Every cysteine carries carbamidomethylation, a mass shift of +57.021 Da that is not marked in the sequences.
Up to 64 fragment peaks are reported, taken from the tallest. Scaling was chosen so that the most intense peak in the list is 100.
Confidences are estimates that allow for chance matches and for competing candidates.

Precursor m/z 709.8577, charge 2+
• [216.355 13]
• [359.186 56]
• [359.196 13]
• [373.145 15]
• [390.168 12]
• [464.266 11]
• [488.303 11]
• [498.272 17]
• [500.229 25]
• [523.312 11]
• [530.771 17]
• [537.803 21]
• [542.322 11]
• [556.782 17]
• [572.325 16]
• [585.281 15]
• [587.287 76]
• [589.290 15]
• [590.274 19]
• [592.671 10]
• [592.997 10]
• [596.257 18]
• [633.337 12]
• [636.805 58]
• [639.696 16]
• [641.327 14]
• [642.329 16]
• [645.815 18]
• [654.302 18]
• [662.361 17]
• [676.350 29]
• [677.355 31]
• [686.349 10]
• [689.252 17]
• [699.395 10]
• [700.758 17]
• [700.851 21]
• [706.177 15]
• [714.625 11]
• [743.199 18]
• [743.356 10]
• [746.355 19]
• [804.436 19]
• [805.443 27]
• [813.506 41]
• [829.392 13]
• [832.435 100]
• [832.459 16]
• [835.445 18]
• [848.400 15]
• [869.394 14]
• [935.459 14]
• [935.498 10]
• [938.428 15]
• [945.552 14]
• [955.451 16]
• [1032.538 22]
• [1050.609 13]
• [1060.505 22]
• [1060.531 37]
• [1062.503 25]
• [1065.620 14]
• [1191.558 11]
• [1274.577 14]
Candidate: HLGRPDGVPMPDK
How sure: 0.99
Calculated monoisotopic mass: 1417.7136 Da; Error: -9.0 ppm; Matched intensity: 34%; Backbone bonds with an ion: 7 of 12; Neutral mass: 1417.701 Da; Residues whose order the peaks leave open: L2-R4, P5-D6, P9-M10, P11-D12
Identified fragments:
359.196	y3+ +PDK
587.287	y5+ +PM
686.349	y6+ +V
955.451	y9+ +PDG
641.327	y12++ +LGR
464.266	b4+
676.350	b6+ +PD
832.435	b8+ +GV
1060.531	b10+ +PM
530.771	b10++
636.805	b12++ +PD
938.428	y9-NH3+
1032.538	a10+
700.851	precursor-H2O++

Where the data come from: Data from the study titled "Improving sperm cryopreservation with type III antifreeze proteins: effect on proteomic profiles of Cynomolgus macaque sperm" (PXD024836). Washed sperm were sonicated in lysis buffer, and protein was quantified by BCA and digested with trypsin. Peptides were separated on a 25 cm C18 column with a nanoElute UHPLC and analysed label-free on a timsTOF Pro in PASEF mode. Sample conditions: organism: Macaca fascicularis; material: sperm. For digestion, trypsin was used. These spectra were measured on timsTOF Pro.